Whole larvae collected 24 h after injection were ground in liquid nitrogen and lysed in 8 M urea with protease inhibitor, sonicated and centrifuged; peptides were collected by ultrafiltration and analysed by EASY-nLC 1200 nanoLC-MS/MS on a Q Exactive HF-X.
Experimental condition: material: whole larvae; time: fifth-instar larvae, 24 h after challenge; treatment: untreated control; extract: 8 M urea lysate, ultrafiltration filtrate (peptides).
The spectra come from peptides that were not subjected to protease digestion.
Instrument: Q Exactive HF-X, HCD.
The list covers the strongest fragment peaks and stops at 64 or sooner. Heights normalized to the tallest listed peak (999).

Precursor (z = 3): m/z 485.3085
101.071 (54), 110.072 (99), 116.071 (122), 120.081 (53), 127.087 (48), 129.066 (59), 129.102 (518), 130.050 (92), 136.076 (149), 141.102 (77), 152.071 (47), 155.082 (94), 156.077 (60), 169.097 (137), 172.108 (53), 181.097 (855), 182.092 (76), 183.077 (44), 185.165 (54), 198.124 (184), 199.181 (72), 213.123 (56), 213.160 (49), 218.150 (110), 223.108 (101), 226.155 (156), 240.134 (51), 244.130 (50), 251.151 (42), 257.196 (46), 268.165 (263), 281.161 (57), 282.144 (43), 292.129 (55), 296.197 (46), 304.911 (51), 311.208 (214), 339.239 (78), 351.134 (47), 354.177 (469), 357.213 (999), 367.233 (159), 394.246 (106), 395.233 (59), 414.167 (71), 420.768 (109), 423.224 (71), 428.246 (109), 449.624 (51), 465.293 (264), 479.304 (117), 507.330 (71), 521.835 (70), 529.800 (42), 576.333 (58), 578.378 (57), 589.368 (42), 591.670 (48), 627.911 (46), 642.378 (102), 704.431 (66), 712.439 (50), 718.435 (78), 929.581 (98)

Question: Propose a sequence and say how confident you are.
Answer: QAVLLPKKTEKKA
How sure: confident, 99%
Alternative assignments: n/a

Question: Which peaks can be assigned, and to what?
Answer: 101.071 = a1, 172.108 = a2, 182.092 = b2-H2O, 183.077 = b2-NH3, 218.150 = y2, 281.161 = b3-H2O, 282.144 = b3-NH3, 339.239 = int. LPK, 367.233 = b7-NH3++, 394.246 = b4-H2O, 395.233 = b4-NH3, 465.293 = y8++, 479.304 = precursor-H2O+++, 507.330 = b5-H2O, 521.835 = y9++, 576.333 = y5, 578.378 = y10++, 627.911 = y11++, 704.431 = y6, 712.439 = int. PKKTEK, 929.581 = y8

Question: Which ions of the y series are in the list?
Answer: y2, y5, y6, y8, y9, y10 and y11.

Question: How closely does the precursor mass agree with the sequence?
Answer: The calculated m/z comes out at 485.3082, for an error of +0.6 ppm.